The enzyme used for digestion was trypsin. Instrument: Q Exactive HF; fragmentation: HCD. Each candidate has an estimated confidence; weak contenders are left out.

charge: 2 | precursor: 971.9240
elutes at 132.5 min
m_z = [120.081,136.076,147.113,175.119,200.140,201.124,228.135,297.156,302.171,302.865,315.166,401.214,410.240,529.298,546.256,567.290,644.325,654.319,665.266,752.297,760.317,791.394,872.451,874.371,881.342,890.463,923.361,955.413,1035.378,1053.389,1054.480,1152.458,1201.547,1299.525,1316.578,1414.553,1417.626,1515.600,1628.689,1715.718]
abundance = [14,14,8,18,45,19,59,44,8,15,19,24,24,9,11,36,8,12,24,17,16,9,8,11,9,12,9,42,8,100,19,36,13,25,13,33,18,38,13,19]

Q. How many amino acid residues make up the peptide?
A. Its length is 17 residues.

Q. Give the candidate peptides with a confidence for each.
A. NLSLTDFVGDESPS(ph)PER
Reliability: secure

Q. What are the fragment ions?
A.
- 1053.39: y9
- 228.14: b2
- 200.14: a2
- 297.16: b3-H2O
- 955.41: y9-H3PO4
- 1515.60: y13
- 1152.46: y10
- 567.29: y5-H3PO4
- 1414.55: y12
- 1299.53: y11
- 665.27: y5
- 401.21: y3
- 410.24: b4-H2O
- 1715.72: y15
- 315.17: b3
- 201.12: int. LS
- 1054.48: y10-H3PO4
- 175.12: y1
- 1417.63: y13-H3PO4
- 752.30: y6
- 120.08: imm(F)
- 1628.69: y14
- 1201.55: y11-H3PO4
- 1316.58: y12-H3PO4
- 654.32: y6-H3PO4
- 890.46: b8
- 881.34: y7
- 529.30: b5
- 791.39: b7
- 872.45: b8-H2O
- 1035.38: y9-H2O
- 644.33: b6
- 302.17: int. SLT